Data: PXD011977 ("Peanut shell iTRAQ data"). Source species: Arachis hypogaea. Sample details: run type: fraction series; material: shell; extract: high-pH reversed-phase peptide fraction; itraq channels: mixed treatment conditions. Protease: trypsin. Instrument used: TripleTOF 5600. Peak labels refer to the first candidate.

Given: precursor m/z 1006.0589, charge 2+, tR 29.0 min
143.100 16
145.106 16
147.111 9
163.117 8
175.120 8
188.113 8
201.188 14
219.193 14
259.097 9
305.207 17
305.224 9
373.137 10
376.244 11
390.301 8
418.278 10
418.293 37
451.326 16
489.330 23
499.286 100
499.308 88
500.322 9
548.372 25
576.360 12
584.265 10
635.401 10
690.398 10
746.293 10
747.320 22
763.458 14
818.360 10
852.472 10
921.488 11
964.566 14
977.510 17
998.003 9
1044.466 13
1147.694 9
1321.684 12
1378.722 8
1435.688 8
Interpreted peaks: y1 = 175.120, y4 = 499.308, y8 = 977.510, y12 = 1321.684, y13 = 1435.688, b1 = 418.293, b2 = 489.330, b3 = 576.360, b4 = 690.398, b7 = 921.488, a1 = 390.301, a3 = 548.372
Best hit: (itraq8)-IASNSGSILSYDPNLR
Estimated confidence: secure
Other possibilities: -
PTMs: an iTRAQ 8-plex tag on the N-terminus; Matched intensity: 38%; Order taken from the database: S5-S7, L9-D12, P13-L15